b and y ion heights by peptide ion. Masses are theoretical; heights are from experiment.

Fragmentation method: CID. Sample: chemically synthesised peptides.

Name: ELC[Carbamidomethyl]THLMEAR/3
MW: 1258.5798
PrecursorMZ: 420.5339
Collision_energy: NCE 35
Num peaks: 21
175.119 1 y1
188.103 1 y3++
243.134 1 b2
246.156 2 y2
253.623 1 y4++
310.165 1 y5++
321.139 1 b5++
375.199 8 y3
378.695 100 y6++
403.165 2 b3
429.219 34 y7++
443.202 1 b7++
504.212 1 b4
506.239 3 y4
507.723 2 b8++
509.234 19 y8++
565.776 1 y9++
619.323 1 y5
641.271 1 b5
754.355 1 b6
885.396 1 b7

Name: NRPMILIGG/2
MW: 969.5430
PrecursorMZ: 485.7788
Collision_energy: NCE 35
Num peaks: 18
246.145 11 y3
250.126 1 b4++
306.668 1 b5++
359.229 12 y4
363.210 1 b6++
368.204 1 b3
419.752 5 b7++
428.757 1 y8++
448.263 100 b8++
472.313 1 y5
499.245 1 b4
603.353 1 y6
612.329 24 b5
700.406 7 y7
725.413 72 b6
838.497 17 b7
856.507 1 y8
895.518 1 b8

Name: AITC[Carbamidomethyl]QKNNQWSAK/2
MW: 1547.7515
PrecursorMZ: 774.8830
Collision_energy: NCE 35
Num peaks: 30
218.150 1 y2
286.176 3 b3
305.182 13 y3
367.185 1 y6++
424.206 1 y7++
446.207 2 b4
488.254 1 y8++
491.261 16 y4
552.283 1 y9++
574.265 8 b5
619.320 6 y5
622.796 4 b10++
632.299 19 y10++
666.312 5 b11++
682.822 100 y11++
701.830 3 b12++
702.360 6 b6
733.363 13 y6
739.364 11 y12++
816.403 7 b7
847.406 44 y7
930.446 6 b8
975.501 29 y8
1058.505 11 b9
1103.559 11 y9
1244.584 11 b10
1263.590 6 y10
1331.616 6 b11
1364.638 7 y11
1402.653 5 b12

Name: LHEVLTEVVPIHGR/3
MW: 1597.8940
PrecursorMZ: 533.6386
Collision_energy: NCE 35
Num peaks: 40
175.119 1 y1
185.103 1 y3++
190.600 1 b3++
232.140 3 y2
240.134 1 b4++
241.645 1 y4++
251.150 8 b2
290.172 33 y5++
296.676 1 b5++
339.706 6 y6++
347.200 1 b6++
369.199 10 y3
380.193 3 b3
389.240 2 y7++
411.721 4 b7++
453.761 1 y8++
461.256 23 b8++
479.261 2 b4
482.283 4 y4
504.285 2 y9++
510.790 10 b9++
559.316 1 b10++
579.336 100 y5
592.345 2 b5
610.362 4 y11++
615.858 1 b11++
678.405 7 y6
684.388 2 b12++
693.393 2 b6
743.412 1 y13++
777.473 2 y7
822.436 15 b7
906.516 1 y8
921.504 28 b8
1007.563 1 y9
1020.572 12 b9
1117.625 1 b10
1120.647 1 y10
1219.716 1 y11
1230.709 1 b11

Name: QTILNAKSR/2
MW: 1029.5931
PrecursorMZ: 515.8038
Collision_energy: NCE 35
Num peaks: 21
175.119 28 y1
230.114 26 b2
231.145 2 y4++
262.151 38 y2
288.167 8 y5++
343.198 24 b3
344.709 40 y6++
385.232 10 b7++
390.246 39 y3
401.251 51 y7++
451.775 30 y8++
456.282 21 b4
461.283 52 y4
570.325 7 b5
575.326 98 y5
641.362 3 b6
688.410 100 y6
769.457 5 b7
801.494 76 y7
856.489 7 b8
902.542 6 y8

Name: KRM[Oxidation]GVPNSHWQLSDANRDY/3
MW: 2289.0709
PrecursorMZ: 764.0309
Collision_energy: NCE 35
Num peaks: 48
227.108 2 y3++
245.134 2 b4++
284.130 2 y4++
285.203 3 b2
297.108 5 y2
343.194 1 b6++
377.162 1 y6++
400.216 3 b7++
432.239 2 b3
453.209 7 y3
477.220 4 y8++
489.260 7 b4
512.261 24 b9++
541.249 6 y9++
567.252 9 y4
588.329 24 b5
605.301 54 b10++
634.289 15 y10++
638.289 60 y5
669.330 45 b11++
685.381 20 b6
702.818 14 y11++
725.872 25 b12++
746.334 100 y12++
753.316 23 y6
769.388 1 b13++
799.424 4 b7
803.356 3 y13++
826.902 44 b14++
840.348 64 y7
851.882 34 y14++
862.420 8 b15++
886.456 7 b8
901.416 11 y15++
929.927 4 y16++
953.432 59 y8
997.492 6 b17++
1003.445 8 y17++
1023.515 14 b9
1055.006 8 b18++
1081.491 49 y9
1081.495 49 y18++
1209.595 3 b10
1267.570 33 y10
1337.653 1 b11
1404.629 3 y11
1491.661 1 y12
1702.757 1 y14

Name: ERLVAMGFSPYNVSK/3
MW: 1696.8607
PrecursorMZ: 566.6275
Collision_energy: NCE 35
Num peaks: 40
167.110 1 y3++
200.121 1 b3++
224.132 1 y4++
234.145 9 y2
285.174 1 b5++
286.151 1 b2
333.213 2 y3
350.694 4 b6++
354.190 31 y6++
379.205 6 b7++
397.706 47 y7++
399.235 3 b3
447.256 5 y4
452.739 50 b8++
471.240 14 y8++
496.255 74 b9++
498.303 6 b4
499.751 16 y9++
544.781 16 b10++
569.341 8 b5
600.790 3 y11++
610.320 7 y5
626.313 6 b11++
650.324 3 y12++
683.335 8 b12++
700.381 28 b6
706.866 4 y13++
707.372 100 y6
732.869 35 b13++
757.403 22 b7
776.385 12 b14++
794.404 51 y7
904.471 20 b8
941.473 6 y8
991.503 13 b9
998.494 5 y9
1088.556 1 b10
1129.535 1 y10
1200.572 1 y11
1251.619 1 b11

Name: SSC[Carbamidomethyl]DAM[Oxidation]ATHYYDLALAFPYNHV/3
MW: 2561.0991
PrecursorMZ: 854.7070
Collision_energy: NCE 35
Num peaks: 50
255.145 1 y2
315.156 1 y5++
335.102 1 b3
369.188 1 y3
388.690 1 y6++
424.208 1 y7++
450.129 1 b4
489.176 1 b9++
516.269 1 y9++
521.166 1 b5
532.251 2 y4
570.708 1 b10++
572.811 1 y10++
629.304 65 y5
630.325 21 y11++
652.240 1 b11++
668.201 1 b6
709.753 3 b12++
711.856 1 y12++
739.239 1 b7
766.295 10 b13++
776.373 90 y6
793.388 23 y13++
801.814 46 b14++
840.286 7 b8
847.410 22 y7
861.917 1 y14++
893.874 100 b16++
947.960 1 y16++
960.494 15 y8
967.408 72 b17++
977.345 1 b9
1015.935 3 b18++
1021.477 1 y17++
1031.531 5 y9
1056.996 1 y18++
1097.466 1 b19++
1114.510 1 y19++
1140.408 1 b10
1144.615 1 y10
1238.041 1 y21++
1259.642 1 y11
1303.472 1 b11
1418.499 1 b12
1422.705 1 y12
1531.583 1 b13
1585.769 1 y13
1602.620 1 b14
1715.704 1 b15
1786.741 1 b16

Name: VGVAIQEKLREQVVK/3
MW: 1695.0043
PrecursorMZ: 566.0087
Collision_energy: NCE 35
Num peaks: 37
173.128 1 y3++
237.158 1 y4++
246.181 2 y2
256.166 4 b3
327.203 4 b4
345.250 1 y3
379.730 1 y6++
413.245 1 b8++
436.272 5 y7++
440.287 2 b5
469.787 2 b9++
473.308 3 y4
500.319 8 y8++
547.838 6 b10++
564.840 1 y9++
568.345 1 b6
602.351 2 y5
612.359 7 b11++
628.870 18 y10++
676.388 4 b12++
685.412 39 y11++
697.388 6 b7
720.930 70 y12++
725.922 9 b13++
758.452 2 y6
770.464 24 y13++
775.457 30 b14++
798.975 100 y14++
825.483 1 b8
871.536 1 y7
938.567 1 b9
999.631 1 y8
1094.668 1 b10
1128.674 1 y9
1223.711 1 b11
1256.732 1 y10
1351.769 1 b12

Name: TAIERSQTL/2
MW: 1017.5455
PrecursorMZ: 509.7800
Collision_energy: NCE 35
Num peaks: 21
173.092 19 b2
233.150 31 y2
286.164 14 b5++
286.176 14 b3
329.680 1 b6++
361.208 2 y3
367.196 1 y6++
393.709 3 b7++
415.219 27 b4
423.738 100 y7++
444.233 76 b8++
448.240 7 y4
459.256 2 y8++
571.320 17 b5
604.341 17 y5
658.352 8 b6
733.384 52 y6
786.410 60 b7
846.468 62 y7
887.458 13 b8
917.505 2 y8